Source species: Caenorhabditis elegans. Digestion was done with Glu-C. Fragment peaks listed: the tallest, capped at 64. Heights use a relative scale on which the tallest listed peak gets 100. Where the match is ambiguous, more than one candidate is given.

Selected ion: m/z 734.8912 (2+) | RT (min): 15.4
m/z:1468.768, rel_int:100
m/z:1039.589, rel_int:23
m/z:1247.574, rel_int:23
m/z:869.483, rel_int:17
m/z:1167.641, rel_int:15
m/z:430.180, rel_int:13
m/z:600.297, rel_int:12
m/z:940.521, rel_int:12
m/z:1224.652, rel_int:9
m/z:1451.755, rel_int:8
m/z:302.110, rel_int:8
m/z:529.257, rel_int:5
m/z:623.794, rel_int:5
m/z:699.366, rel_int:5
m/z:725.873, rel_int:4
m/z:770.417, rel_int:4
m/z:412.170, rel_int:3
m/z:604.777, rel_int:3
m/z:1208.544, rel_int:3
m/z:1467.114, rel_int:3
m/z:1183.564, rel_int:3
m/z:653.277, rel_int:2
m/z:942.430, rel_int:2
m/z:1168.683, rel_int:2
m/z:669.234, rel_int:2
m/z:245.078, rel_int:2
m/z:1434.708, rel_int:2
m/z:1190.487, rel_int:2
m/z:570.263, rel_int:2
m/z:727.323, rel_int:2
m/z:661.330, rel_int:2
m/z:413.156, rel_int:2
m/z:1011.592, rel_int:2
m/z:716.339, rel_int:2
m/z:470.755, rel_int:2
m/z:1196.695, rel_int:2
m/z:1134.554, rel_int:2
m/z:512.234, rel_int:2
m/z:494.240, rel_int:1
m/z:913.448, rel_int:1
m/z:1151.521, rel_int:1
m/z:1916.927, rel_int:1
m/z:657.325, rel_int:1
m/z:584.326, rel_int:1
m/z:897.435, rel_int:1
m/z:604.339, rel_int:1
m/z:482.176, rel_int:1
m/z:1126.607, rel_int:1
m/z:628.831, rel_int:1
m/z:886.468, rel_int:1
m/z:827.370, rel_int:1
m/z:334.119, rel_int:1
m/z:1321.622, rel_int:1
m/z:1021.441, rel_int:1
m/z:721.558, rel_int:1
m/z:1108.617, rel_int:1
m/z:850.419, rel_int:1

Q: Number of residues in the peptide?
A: It has 14 residues.

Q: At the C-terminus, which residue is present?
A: E (glutamate).

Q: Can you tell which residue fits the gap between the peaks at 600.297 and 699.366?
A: The peaks are 99.069 apart, matching valine (V) with residue mass 99.068.

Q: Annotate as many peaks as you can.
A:
- 529.26: y5
- 600.30: y6
- 699.37: y7
- 657.33: b6
- 770.42: b7
- 869.48: b8
- 940.52: b9
- 470.76: b9++
- 1039.59: b10
- 1167.64: b11
- 584.33: b11++
- 1224.65: b12
- 512.23: y5-NH3
- 1011.59: a10
- 725.87: p-H2O++
- 1468.77: p

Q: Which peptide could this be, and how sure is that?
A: TLDNRGLVAVQGPE
Reliability: 0.98
Not ruled out: -

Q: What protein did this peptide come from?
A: Aminomethyltransferase (gcst-1, Q22968), residues 167 to 180.